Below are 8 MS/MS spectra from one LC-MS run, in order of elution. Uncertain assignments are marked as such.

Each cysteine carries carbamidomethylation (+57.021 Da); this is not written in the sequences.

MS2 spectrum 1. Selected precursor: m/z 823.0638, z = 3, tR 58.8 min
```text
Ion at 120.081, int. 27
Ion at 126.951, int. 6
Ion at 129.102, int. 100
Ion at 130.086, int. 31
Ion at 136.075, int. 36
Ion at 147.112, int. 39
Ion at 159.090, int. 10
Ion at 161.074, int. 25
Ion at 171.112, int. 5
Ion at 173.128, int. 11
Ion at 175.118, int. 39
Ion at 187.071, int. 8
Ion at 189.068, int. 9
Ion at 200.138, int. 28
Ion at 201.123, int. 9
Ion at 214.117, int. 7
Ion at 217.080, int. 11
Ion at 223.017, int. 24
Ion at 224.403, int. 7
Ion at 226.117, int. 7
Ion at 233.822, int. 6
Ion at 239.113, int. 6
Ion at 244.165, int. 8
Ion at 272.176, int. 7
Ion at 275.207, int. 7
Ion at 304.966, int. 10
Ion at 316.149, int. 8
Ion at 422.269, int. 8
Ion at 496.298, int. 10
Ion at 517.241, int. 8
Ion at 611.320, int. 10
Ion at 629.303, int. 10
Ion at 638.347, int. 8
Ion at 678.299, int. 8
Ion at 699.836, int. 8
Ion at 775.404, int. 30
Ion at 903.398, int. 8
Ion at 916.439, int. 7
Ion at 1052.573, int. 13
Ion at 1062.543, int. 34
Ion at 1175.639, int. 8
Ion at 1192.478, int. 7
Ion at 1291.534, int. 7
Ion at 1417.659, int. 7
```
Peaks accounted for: y1 = 147.112 | y2 = 275.207 | y3 = 422.269 | y5 = 638.347 | y6 = 775.404 | y9 = 1062.543 | y10 = 1175.639 | b2 = 189.068 | b8 = 903.398 | b11 = 1192.478 | b12 = 1291.534 | y1-H2O = 129.102 | y1-NH3 = 130.086 | a2 = 161.074 | imm(F) = 120.081
Top candidate: GMENLDKDN(deam)SSVLSSIHSEFKK as its M+1 isotope 0.50; GMEN(deam)LDKDNSSVLSSIHSEFKK as its M+1 isotope 0.40
Protein's organism: Mus musculus; Precursor neutral mass: 2466.170 Da (M+1 peak)

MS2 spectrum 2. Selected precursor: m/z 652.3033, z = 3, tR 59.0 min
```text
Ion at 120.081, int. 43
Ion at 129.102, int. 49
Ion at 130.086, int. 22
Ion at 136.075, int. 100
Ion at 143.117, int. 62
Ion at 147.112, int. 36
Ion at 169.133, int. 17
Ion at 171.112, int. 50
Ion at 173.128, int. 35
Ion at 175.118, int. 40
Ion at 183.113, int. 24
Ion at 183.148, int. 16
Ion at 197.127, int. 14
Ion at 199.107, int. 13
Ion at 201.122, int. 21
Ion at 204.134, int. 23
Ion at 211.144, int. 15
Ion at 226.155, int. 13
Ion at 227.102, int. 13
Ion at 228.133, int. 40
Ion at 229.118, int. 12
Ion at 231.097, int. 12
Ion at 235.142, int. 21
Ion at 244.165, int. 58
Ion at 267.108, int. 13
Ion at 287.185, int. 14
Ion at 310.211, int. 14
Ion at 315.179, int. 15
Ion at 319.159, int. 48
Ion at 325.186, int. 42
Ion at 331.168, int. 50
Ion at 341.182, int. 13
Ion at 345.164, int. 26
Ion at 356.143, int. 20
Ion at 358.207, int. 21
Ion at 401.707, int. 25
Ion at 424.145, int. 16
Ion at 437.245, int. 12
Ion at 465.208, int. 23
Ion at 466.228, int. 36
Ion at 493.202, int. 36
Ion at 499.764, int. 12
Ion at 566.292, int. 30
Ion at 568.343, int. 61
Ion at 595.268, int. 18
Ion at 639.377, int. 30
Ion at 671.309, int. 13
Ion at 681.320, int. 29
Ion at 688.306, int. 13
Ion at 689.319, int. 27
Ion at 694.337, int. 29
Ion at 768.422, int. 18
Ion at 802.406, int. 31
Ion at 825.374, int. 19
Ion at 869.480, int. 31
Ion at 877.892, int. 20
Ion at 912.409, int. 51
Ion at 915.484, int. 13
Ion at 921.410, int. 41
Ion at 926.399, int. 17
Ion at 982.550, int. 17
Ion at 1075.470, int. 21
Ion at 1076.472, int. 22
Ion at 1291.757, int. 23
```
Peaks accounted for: y1 = 175.118 | y3 = 437.245 | y4 = 566.292 | y5 = 681.320 | y7 = 926.399 | y14^2 = 877.892 | y15^2 = 921.410 | b2 = 201.122 | y15-H2O^2 = 912.409 | b2-H2O = 183.113 | a2 = 173.128 | imm(Y) = 136.075
Top candidate: ISTMRPDIDNMDEYVR 0.90
Monoisotopic mass: 1953.8924 Da; Protein's organism: Mus musculus; Precursor neutral mass: 1953.888 Da; Specificity: one end was not made by the enzyme

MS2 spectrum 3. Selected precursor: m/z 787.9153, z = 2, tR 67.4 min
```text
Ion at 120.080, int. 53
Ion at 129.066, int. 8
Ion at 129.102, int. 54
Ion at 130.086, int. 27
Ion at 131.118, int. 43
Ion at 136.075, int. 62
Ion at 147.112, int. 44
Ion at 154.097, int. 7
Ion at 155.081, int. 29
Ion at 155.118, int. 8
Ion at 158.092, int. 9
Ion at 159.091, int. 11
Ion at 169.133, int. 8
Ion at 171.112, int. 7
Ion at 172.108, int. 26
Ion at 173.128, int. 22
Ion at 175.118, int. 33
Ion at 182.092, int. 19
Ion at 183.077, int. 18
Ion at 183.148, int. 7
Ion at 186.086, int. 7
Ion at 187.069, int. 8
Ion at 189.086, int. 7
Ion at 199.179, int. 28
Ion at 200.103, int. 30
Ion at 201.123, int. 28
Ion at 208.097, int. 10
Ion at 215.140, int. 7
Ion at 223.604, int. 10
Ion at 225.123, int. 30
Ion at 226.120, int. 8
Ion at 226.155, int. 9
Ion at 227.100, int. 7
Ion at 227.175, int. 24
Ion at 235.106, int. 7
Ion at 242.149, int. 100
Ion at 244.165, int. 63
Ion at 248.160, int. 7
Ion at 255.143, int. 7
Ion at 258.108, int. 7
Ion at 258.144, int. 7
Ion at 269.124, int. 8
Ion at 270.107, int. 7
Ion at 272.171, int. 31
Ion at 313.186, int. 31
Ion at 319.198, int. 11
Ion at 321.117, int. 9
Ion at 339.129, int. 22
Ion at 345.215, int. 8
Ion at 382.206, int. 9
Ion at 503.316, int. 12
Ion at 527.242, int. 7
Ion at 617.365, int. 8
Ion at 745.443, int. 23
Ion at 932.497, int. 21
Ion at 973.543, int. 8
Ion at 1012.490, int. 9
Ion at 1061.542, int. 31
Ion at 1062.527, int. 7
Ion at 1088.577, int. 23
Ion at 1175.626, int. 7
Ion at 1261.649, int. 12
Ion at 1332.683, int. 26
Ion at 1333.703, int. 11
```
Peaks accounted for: y1 = 147.112 | y2 = 248.160 | y3 = 319.198 | y5 = 503.316 | y6 = 617.365 | y9 = 932.497 | y10 = 1061.542 | y12 = 1261.649 | y13 = 1332.683 | b2 = 242.149 | b3 = 313.186 | y1-H2O = 129.102 | y1-NH3 = 130.086 | b2-NH3 = 225.123 | b4-H2O = 382.206
Top candidate: LQASLESEVNALATK as its M+1 isotope 0.85
Monoisotopic mass: 1572.8359 Da; Protein's organism: Mus musculus; Precursor neutral mass: 1573.816 Da (M+1 peak)

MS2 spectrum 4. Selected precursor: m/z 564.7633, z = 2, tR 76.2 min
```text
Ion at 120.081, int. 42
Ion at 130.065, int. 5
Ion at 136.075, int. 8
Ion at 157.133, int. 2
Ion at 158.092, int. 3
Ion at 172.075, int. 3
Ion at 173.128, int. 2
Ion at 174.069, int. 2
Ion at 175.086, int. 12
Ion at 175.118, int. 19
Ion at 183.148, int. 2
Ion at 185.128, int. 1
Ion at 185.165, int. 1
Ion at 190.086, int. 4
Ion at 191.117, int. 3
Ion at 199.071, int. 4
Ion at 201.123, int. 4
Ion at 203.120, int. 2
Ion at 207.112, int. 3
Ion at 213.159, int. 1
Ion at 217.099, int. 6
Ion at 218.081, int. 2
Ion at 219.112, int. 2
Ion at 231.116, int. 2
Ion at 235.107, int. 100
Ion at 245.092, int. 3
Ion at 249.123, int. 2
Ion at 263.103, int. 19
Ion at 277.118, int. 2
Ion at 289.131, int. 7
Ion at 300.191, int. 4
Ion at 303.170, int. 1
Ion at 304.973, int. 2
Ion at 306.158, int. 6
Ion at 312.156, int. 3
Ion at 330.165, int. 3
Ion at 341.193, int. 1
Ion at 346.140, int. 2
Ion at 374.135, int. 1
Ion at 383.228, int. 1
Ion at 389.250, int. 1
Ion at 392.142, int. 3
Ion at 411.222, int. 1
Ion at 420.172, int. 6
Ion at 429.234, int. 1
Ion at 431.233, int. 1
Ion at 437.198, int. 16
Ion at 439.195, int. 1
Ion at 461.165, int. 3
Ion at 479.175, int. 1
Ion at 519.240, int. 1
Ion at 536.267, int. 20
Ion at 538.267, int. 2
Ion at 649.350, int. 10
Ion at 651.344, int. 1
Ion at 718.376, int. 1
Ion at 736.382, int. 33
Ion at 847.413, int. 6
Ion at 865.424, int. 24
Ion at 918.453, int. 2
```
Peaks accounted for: y1 = 175.118 | y2 = 306.158 | y3 = 437.198 | y4 = 536.267 | y5 = 649.350 | y6 = 736.382 | y7 = 865.424 | b2 = 263.103 | b3 = 392.142 | b4 = 479.175 | y1-NH3 = 158.092 | y2-NH3 = 289.131 | y3-NH3 = 420.172 | y4-NH3 = 519.240 | y6-H2O = 718.376 | y7-H2O = 847.413 | b2-H2O = 245.092 | b3-H2O = 374.135 | b4-H2O = 461.165 | a2 = 235.107 | int SL-CO = 173.128 | int LV-CO = 185.165 | int SL = 201.123 | int VM-CO = 203.120 | int LV = 213.159 | int VM = 231.116 | int FE-CO = 249.123 | int FE = 277.118 | int SLV = 300.191 | int ESL-H2O = 312.156 | int ESL = 330.165 | int ESLV = 429.234 | int SLVM = 431.233 | imm(F) = 120.081
Top candidate: DFESLVMMR as its M+1 isotope 0.99
Monoisotopic mass: 1126.5151 Da; Protein's organism: Mus musculus; Precursor neutral mass: 1127.512 Da (M+1 peak)

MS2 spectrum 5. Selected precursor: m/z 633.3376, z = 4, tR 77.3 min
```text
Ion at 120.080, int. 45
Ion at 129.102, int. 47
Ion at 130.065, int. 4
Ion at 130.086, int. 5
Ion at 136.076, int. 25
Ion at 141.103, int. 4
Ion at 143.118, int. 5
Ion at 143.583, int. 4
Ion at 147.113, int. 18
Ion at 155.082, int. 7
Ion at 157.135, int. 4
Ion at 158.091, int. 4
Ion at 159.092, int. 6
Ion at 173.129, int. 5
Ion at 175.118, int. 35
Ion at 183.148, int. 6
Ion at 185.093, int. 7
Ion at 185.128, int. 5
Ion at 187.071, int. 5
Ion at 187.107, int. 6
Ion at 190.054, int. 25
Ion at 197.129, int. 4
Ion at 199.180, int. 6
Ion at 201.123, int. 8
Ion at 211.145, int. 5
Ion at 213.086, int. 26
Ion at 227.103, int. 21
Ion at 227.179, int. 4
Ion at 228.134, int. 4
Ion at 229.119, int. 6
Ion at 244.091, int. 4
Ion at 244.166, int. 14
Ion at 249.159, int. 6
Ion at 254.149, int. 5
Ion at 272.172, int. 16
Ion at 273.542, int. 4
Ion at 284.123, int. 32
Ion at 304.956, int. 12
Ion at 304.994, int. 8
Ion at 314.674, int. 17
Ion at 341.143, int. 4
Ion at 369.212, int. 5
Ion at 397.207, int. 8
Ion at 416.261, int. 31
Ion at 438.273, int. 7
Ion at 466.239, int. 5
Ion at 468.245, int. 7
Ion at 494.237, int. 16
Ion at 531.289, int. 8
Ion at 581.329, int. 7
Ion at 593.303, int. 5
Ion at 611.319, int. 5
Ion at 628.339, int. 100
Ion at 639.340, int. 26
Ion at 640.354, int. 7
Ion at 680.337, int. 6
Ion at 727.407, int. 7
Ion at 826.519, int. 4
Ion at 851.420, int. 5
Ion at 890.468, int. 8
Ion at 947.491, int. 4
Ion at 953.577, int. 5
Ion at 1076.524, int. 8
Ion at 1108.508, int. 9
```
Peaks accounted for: y1 = 175.118 | y3 = 416.261 | y4 = 531.289 | y5 = 628.339 | y5^2 = 314.674 | y6 = 727.407 | y8 = 953.577 | b3 = 228.134 | b7 = 639.340 | b9 = 851.420 | y1-NH3 = 158.091 | y5-NH3 = 611.319 | int PDA = 284.123 | int PDQ = 341.143 | int PEGL = 397.207 | int PEGLA = 468.245 | int PEGLAL = 581.329
Top candidate: AGVKPDAPDQEPEGLALLVPDIQR as its M+2 isotope 0.90
Monoisotopic mass: 2527.3282 Da; Protein's organism: Mus musculus; Precursor neutral mass: 2529.321 Da (M+2 peak)

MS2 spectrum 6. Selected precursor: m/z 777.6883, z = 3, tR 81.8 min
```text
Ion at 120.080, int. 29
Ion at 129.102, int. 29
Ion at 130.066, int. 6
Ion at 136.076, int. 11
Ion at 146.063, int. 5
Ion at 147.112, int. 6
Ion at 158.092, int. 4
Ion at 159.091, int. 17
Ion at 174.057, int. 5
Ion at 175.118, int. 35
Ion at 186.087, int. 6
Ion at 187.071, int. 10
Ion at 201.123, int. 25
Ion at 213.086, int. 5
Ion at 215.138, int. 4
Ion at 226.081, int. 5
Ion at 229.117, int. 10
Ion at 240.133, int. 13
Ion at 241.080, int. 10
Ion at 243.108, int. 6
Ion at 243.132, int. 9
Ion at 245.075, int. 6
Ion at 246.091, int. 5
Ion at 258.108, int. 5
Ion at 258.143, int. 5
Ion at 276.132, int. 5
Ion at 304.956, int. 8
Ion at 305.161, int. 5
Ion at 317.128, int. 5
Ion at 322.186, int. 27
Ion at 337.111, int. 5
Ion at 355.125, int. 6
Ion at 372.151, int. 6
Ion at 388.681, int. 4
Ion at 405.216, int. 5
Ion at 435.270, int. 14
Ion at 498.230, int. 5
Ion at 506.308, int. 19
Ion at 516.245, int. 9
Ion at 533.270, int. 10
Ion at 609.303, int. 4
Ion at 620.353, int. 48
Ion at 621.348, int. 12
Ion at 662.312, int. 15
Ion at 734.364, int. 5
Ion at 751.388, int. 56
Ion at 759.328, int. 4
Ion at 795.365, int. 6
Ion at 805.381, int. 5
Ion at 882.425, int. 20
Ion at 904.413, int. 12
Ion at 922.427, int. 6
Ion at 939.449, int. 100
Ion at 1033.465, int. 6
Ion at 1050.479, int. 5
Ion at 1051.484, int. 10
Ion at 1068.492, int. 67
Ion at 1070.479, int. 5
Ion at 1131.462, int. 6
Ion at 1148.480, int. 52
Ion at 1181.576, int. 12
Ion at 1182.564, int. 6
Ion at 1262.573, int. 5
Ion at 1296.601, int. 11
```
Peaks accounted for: y1 = 175.118 | y2 = 322.186 | y3 = 435.270 | y4 = 506.308 | y5 = 620.353 | y6 = 751.388 | y7 = 882.425 | y8 = 939.449 | y9 = 1068.492 | y10 = 1181.576 | y11 = 1296.601 | b2 = 258.143 | b3 = 405.216 | b4 = 533.270 | b5 = 662.312 | b6^2 = 388.681 | b7 = 904.413 | b8 = 1033.465 | b9 = 1148.480 | y1-NH3 = 158.092 | y2-NH3 = 305.161 | y6-NH3 = 734.364 | y8-NH3 = 922.427 | y9-H2O = 1050.479 | b2-H2O = 240.133 | b4-NH3 = 516.245 | b6-NH3 = 759.328 | b9-NH3 = 1131.462 | int NA = 186.087 | int EG = 187.071 | int DI-CO = 201.123 | int IE-CO = 215.138 | int DI = 229.117 | int NQ = 243.108 | int IE = 243.132 | int ED = 245.075 | int MN = 246.091 | int QE = 258.108 | int FQ = 276.132 | int MNA = 317.128 | int QEN = 372.151 | imm(F) = 120.080 | y9-H2O iso1 = 1051.484
Top candidate: KEFQENQEDIEGMMNAIFR as its M+2 isotope 0.99
Monoisotopic mass: 2328.0515 Da; Protein's organism: Mus musculus; Precursor neutral mass: 2330.043 Da (M+2 peak)

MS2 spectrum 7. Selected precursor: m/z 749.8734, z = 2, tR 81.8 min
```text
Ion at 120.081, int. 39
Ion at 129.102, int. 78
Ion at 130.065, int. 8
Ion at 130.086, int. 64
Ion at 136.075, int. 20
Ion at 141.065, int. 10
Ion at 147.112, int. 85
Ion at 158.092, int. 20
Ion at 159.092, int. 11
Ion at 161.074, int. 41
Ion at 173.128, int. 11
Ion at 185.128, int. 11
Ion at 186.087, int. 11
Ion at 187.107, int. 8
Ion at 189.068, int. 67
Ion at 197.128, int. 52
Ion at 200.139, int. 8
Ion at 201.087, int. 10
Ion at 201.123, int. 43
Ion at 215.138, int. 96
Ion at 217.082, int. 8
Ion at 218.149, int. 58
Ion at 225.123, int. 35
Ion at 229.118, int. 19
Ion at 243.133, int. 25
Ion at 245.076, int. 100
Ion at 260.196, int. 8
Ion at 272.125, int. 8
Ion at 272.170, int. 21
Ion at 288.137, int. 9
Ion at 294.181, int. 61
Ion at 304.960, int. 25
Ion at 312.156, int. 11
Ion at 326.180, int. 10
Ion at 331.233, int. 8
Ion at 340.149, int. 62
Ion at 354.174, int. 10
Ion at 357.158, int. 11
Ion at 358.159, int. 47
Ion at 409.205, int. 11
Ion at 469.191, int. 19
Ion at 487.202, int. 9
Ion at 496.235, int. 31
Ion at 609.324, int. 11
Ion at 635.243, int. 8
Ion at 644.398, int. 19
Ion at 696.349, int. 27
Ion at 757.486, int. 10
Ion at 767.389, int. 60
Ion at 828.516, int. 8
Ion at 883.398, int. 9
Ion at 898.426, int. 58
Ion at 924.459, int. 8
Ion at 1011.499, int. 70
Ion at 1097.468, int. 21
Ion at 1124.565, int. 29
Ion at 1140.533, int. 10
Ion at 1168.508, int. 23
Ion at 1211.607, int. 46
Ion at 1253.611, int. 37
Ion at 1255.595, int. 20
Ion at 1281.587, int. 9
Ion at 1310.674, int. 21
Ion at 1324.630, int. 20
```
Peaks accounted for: y1 = 147.112 | y2 = 218.149 | y3 = 331.233 | y8 = 924.459 | y9 = 1011.499 | y10 = 1124.565 | y11 = 1211.607 | y12 = 1310.674 | b2 = 189.068 | b3 = 288.137 | b10 = 1097.468 | b11 = 1168.508 | b12 = 1281.587 | y1-H2O = 129.102 | y1-NH3 = 130.086 | y2-H2O = 200.139 | y2-NH3 = 201.123 | b4-H2O = 357.158 | a2 = 161.074
Top candidate: GMVSLSEIEEALAK, carrying a sodium ion in place of a proton (+21.982 Da) at an undetermined site 0.90
Protein's organism: Mus musculus; Precursor neutral mass: 1497.732 Da

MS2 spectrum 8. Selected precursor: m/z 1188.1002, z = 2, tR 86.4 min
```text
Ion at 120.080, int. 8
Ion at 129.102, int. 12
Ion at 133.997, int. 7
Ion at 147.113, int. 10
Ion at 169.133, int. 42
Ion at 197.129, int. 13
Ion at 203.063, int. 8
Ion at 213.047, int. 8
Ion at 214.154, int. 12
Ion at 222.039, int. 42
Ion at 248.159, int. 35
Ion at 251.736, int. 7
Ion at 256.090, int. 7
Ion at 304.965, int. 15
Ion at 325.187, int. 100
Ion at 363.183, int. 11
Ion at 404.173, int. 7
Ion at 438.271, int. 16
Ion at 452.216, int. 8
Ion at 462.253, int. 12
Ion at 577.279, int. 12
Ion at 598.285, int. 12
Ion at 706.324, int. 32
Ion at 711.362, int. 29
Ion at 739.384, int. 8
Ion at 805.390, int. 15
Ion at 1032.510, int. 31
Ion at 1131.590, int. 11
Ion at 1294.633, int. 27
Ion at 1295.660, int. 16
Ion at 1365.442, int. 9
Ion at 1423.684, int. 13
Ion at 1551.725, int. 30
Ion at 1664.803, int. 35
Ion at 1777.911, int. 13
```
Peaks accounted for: y1 = 147.113 | y2 = 248.159 | y3 = 363.183 | y4 = 462.253 | y5 = 577.279 | y6 = 706.324 | y7 = 805.390 | y9 = 1032.510 | y10 = 1131.590 | y11 = 1294.633 | y12 = 1423.684 | y13 = 1551.725 | y14 = 1664.803 | y15 = 1777.911 | b2 = 203.063 | b6 = 598.285 | b7 = 711.362 | y1-H2O = 129.102 | b3-H2O = 256.090 | b5-H2O = 452.216 | int PV-CO = 169.133 | int PV = 197.129 | int PVQ = 325.187 | int PVQI = 438.271
Top candidate: N(deam)SAPVQILQEYVNLVEDVDTK 0.98
Monoisotopic mass: 2374.1904 Da; Protein's organism: Mus musculus; Precursor neutral mass: 2374.186 Da

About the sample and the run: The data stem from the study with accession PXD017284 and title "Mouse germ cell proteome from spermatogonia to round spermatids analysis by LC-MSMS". Organism(s): Mus musculus. The sample: material: male germ cells; fraction: fraction 2. The proteins were cleaved with trypsin. Fragmentation: HCD; instrument: Q Exactive HF.